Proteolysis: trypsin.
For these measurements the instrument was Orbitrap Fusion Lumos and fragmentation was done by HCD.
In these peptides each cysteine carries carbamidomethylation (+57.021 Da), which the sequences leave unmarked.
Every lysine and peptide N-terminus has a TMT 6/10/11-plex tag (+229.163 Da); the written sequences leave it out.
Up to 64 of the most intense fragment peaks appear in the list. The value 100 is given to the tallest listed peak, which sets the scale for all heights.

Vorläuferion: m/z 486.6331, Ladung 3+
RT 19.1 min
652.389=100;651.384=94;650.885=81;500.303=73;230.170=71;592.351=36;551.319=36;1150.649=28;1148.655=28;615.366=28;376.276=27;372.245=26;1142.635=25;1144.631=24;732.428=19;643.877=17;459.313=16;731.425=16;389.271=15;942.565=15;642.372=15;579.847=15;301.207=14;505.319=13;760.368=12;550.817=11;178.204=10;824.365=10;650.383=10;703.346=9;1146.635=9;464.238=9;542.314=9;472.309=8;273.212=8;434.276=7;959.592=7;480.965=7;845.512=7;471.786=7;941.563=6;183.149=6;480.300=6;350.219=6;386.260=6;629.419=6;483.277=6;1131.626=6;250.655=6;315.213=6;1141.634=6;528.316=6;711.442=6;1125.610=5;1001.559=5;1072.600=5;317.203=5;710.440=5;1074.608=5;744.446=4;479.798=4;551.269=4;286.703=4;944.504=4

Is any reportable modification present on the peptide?
Negative.

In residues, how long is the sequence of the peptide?
The peptide is 9 residues long.

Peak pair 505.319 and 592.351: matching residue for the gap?
Spacing 87.032 -> serine (S), residue mass 87.032.

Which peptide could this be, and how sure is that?
  AAQPLRSEK 99%

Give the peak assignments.
500.303: b3+ | 230.170: tag ion | 592.351: y3+ | 376.276: y1+ | 372.245: b2+ | 731.425: y4-NH3+ | 301.207: b1+ | 505.319: y2+ | 472.309: a3+ | 273.212: a1+ | 941.563: y6-NH3+ | 483.277: b3-NH3+ | 710.440: b5+ | 479.798: y6++

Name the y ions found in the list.
y1, y2, y3 and y6.

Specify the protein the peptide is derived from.
Solute carrier organic anion transporter family member 1B2 (Slco1b2, Q9JJL3), residues 10 to 18.